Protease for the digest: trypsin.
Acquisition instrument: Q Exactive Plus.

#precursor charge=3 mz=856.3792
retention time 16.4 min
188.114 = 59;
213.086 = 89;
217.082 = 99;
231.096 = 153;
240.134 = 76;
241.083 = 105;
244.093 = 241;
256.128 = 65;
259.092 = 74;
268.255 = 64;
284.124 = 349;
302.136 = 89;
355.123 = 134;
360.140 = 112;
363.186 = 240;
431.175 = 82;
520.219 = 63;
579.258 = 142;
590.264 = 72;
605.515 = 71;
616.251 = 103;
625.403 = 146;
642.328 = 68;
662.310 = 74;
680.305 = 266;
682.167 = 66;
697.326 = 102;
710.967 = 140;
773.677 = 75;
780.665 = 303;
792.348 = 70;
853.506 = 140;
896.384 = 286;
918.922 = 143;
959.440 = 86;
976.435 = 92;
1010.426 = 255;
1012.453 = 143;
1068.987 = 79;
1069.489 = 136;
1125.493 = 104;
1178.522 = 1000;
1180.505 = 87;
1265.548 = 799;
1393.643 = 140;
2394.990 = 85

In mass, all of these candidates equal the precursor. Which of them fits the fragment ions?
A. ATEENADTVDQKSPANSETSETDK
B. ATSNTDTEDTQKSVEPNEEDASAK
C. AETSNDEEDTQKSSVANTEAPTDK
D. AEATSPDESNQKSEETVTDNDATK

A
Matched b and y ions: 15 for A, 0 for B, 2 for C and 1 for D.

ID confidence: 99%
Annotated peaks:
internal TE-H2O	213.086
internal DT	217.082
internal TE	231.096
internal EE-H2O	241.083
internal EN	244.093
internal SPA	256.128
internal EE	259.092
b3-H2O	284.124
b3	302.136
internal TEE	360.140
y3	363.186
b4	431.175
y5	579.258
b6	616.251
y6-H2O	662.310
y6	680.305
y13++	697.326
y8	896.384
y17++	918.922
y18++	976.435
y9	1010.426
y20++	1068.987
y20++ isotope	1069.489
y11	1178.522
y12	1265.548
y13	1393.643